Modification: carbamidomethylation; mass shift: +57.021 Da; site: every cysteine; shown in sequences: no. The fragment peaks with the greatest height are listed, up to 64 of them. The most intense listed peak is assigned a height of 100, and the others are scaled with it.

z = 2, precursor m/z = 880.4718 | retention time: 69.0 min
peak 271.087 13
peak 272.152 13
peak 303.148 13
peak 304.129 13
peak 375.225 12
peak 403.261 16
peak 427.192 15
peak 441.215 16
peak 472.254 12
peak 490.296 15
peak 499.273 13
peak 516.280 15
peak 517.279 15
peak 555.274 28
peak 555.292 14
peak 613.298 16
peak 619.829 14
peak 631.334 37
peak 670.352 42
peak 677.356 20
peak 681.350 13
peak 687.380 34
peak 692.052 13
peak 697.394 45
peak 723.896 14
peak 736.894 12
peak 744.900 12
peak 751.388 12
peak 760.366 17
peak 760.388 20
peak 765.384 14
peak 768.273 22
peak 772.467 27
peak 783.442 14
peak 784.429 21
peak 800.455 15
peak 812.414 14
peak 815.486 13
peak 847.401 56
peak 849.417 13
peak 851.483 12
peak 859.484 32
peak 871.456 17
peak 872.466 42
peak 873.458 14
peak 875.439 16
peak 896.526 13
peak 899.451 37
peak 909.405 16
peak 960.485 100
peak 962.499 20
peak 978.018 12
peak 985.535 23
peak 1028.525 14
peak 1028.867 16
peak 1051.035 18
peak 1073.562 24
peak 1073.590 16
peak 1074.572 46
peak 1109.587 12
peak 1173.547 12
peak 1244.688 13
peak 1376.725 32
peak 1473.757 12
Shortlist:
- TGLLMK(carb)LLSEQQEVK: 90%
PTMs: carbamylation on K6; Elemental formula: C76H134N20O25S; Intensity explained: 34%; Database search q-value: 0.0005; Residues the ladder does not order: T1-L3, L4-M5, E13-K15
Ion assignments: y3 = 375.225 | b5 = 516.280 | y5 = 631.334 | b6-NH3 = 670.352 | b6 = 687.380 | y12++ = 744.900 | y6 = 760.388 | a7 = 772.467 | b7-NH3 = 783.442 | b7 = 800.455 | y7 = 847.401 | prec-H2O++ = 871.456 | b8-NH3 = 896.526 | y8 = 960.485 | y9 = 1073.590 | y10 = 1244.688

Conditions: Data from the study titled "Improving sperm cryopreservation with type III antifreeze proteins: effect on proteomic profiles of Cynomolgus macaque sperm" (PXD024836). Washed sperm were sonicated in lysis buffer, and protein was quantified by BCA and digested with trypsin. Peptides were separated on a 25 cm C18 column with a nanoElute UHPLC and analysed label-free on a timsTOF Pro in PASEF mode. Experimental condition: organism: Macaca fascicularis; material: sperm. Enzyme used for proteolysis: trypsin. The instrument was timsTOF Pro.